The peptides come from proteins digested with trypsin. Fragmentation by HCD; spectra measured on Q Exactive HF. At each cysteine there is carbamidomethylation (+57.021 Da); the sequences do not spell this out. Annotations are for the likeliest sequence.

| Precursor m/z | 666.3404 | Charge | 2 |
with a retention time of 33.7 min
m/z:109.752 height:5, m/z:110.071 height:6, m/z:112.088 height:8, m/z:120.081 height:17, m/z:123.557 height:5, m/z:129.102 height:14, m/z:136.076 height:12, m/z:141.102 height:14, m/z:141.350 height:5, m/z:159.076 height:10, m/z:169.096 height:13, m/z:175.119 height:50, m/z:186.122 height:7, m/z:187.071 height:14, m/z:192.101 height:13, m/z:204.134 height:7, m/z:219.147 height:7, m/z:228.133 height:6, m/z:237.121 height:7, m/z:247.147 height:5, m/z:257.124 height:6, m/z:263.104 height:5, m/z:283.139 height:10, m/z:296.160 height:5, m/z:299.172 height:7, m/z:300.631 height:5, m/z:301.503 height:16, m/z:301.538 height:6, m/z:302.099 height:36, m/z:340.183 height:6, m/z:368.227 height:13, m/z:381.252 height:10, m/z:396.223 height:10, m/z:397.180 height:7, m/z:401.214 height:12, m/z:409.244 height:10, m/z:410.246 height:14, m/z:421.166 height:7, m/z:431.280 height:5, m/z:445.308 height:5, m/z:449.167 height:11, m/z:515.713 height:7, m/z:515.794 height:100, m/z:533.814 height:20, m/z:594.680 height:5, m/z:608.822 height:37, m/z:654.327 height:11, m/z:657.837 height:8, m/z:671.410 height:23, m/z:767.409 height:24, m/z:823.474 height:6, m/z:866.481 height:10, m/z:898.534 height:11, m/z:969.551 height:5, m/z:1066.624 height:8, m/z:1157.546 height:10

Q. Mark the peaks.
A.
* 175.119 = y1
* 401.214 = y3
* 515.794 = y8^2+
* 608.822 = y10^2+
* 187.071 = b2
* 302.099 = b3
* 449.167 = b4
* 654.327 = y5-NH3
* 767.409 = y6-NH3
* 866.481 = y7-NH3
* 159.076 = a2
* 228.133 = LN internal
* 263.104 = DF internal
* 112.088 = imm(R-NH3)
* 120.081 = imm(F)

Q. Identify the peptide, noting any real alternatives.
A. DADFVLNRPER - 0.99

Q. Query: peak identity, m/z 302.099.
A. m/z 302.099 corresponds to b3, i.e. the first 3 residues (DAD), charge 1+.

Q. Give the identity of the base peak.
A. At m/z 515.794 the ion is y8^2+, which denotes the last 8 residues (FVLNRPER), charge 2+.

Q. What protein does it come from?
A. 3-isopropylmalate dehydratase small subunit (leuD, A0ABY6IFC1), residues 49 to 59.